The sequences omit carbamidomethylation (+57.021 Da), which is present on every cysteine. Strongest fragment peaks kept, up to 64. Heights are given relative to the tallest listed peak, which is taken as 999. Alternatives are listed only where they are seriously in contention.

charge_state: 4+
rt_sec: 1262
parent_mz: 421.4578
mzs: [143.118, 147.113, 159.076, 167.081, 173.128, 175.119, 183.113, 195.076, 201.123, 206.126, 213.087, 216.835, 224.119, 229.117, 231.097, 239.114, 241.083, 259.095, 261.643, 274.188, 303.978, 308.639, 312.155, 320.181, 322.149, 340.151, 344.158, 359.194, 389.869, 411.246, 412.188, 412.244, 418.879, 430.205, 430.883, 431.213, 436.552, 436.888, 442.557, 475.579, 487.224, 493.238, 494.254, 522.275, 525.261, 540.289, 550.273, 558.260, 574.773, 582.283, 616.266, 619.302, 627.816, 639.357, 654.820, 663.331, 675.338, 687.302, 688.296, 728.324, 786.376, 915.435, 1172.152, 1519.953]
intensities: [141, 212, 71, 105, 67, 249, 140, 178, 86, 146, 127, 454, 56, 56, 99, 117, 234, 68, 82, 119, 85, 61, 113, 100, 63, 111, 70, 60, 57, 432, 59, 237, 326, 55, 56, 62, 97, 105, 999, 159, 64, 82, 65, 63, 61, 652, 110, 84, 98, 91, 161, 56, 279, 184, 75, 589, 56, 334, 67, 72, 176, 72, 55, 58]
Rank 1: EEVASRDQEVEHVR
Chance of being right: 0.99
Molecular formula: C68H111N23O27
Theoretical neutral mass: 1681.8020 Da
Mass error: +0.1 ppm
Share of listed intensity explained: 56%
Observed mass: 1681.802 Da
Interpreted peaks: internal-AS 159.08; y1 175.12; internal-EV-CO 201.12; y3^2+ 206.13; internal-EV 229.12; a2 231.10; b2-H2O 241.08; b2 259.10; y4-H2O^2+ 261.64; y2 274.19; y5^2+ 320.18; b3-H2O 340.15; y9^3+ 389.87; y3 411.25; y10^3+ 418.88; internal-ASRD 430.21; y11^3+ 442.56; y12^3+ 475.58; internal-SRDQ 487.22; y4-H2O 522.28; y4 540.29; y10-NH3^2+ 619.30; y10^2+ 627.82; y5 639.36; y11-NH3^2+ 654.82; y11^2+ 663.33

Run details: Species sampled: Bos taurus. Recorded for this sample: material: testes parenchyma. Enzyme used for proteolysis: trypsin. Mass spectrometer: Q Exactive. Fragmentation method: HCD.